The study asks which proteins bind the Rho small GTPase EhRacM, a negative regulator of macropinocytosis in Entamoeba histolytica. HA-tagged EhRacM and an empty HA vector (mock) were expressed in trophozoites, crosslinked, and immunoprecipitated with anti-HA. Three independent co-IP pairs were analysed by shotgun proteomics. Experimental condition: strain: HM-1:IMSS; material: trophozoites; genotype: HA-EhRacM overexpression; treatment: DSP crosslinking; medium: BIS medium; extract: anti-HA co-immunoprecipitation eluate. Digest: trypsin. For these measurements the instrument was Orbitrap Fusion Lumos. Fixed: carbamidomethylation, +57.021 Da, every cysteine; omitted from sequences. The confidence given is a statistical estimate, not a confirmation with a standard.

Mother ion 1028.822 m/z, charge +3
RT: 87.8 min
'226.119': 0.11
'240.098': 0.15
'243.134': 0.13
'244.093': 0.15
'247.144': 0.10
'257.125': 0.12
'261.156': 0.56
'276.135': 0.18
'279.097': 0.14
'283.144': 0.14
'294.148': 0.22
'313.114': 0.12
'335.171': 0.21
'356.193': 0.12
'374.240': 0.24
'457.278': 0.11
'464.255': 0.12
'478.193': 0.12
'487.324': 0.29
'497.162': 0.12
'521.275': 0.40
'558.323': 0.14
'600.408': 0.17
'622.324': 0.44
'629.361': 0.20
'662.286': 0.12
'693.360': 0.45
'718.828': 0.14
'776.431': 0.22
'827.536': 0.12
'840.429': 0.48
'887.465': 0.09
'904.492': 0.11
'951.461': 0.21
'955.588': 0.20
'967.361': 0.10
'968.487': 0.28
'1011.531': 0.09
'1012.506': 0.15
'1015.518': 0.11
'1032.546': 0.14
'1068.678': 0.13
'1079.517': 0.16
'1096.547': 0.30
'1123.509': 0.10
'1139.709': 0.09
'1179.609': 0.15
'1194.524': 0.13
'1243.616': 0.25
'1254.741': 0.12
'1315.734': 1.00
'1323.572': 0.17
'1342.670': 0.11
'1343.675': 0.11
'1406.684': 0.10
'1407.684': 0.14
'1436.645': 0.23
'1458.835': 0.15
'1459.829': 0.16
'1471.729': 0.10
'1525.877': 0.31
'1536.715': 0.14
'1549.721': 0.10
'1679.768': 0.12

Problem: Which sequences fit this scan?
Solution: AGAYDSADDTKVELLEYFQQFATGGIM(+15.99)K
Reliability: near certain, 99%
Other candidates: -

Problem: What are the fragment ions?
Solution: [(294.148, "y2"), (457.278, "y5-CH4SO"), (464.255, "y4"), (478.193, "b5"), (521.275, "y5"), (558.323, "y6-CH4SO"), (622.324, "y6"), (629.361, "y7-CH4SO"), (662.286, "b13^2"), (693.360, "y7"), (718.828, "b14^2"), (776.431, "y8-CH4SO"), (840.429, "y8"), (904.492, "y9-CH4SO"), (951.461, "y9-NH3"), (967.361, "b10"), (968.487, "y9"), (1032.546, "y10-CH4SO"), (1079.517, "y10-NH3"), (1096.547, "y10"), (1179.609, "y11-CH4SO"), (1194.524, "b12"), (1243.616, "y11"), (1323.572, "b13"), (1342.670, "y12-CH4SO"), (1343.675, "y12-CH4SO isotope"), (1406.684, "y12"), (1407.684, "y12 isotope"), (1436.645, "b14"), (1471.729, "y13-CH4SO"), (1549.721, "b15")]
Likely co-fragmented peptide: FVGNYIASSSNETQQGFDAIQNILLINK, 3+, precursor 1028.86. Ions: b2 247.144, y2 261.156, y3 374.240, y4 487.324, y5 600.408, y7 827.536, y8 955.588, y9 1068.678, y10 1139.709, y11 1254.741, y13 1458.835